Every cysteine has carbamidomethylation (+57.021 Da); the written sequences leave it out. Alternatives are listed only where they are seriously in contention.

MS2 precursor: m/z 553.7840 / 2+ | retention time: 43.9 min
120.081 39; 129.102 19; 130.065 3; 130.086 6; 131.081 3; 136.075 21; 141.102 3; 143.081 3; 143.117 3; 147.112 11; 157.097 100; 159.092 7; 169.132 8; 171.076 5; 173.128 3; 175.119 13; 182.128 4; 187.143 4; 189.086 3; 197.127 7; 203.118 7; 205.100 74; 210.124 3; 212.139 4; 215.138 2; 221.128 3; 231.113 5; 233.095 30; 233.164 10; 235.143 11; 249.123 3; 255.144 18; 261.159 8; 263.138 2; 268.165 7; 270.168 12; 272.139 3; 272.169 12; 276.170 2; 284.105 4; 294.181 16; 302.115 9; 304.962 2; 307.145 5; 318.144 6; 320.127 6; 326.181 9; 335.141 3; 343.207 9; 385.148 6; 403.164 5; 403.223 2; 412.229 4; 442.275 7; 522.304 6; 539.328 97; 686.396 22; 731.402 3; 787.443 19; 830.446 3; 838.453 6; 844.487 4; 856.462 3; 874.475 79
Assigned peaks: 120.081 = immonium F; 169.132 = PV-CO internal; 171.076 = ST-H2O internal; 175.119 = y(1); 189.086 = ST internal; 197.127 = PV internal; 205.100 = a(2); 221.128 = TF-CO internal; 231.113 = TF-H2O internal; 233.095 = b(2); 249.123 = TF internal; 255.144 = y(2)-NH3; 268.165 = PVA internal; 270.168 = y(5)++; 272.169 = y(2); 302.115 = b(3)-H2O; 320.127 = b(3); 326.181 = y(3)-NH3; 343.207 = y(3); 403.164 = b(4)-H2O; 442.275 = y(4); 522.304 = y(5)-NH3; 539.328 = y(5); 686.396 = y(6); 787.443 = y(7); 856.462 = y(8)-H2O; 874.475 = y(8)
Top candidate: TMSTFPVAPR
Certainty: 99%
PTMs: none
Error: -5.0 ppm
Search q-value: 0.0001
Taxon: Mus musculus
Neutral mass: 1105.553 Da

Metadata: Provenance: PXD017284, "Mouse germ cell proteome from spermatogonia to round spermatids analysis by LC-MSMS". Origin (species): Mus musculus. Sample details: material: male germ cells; fraction: fraction 5. The protease here was trypsin. Measured on Q Exactive HF (HCD).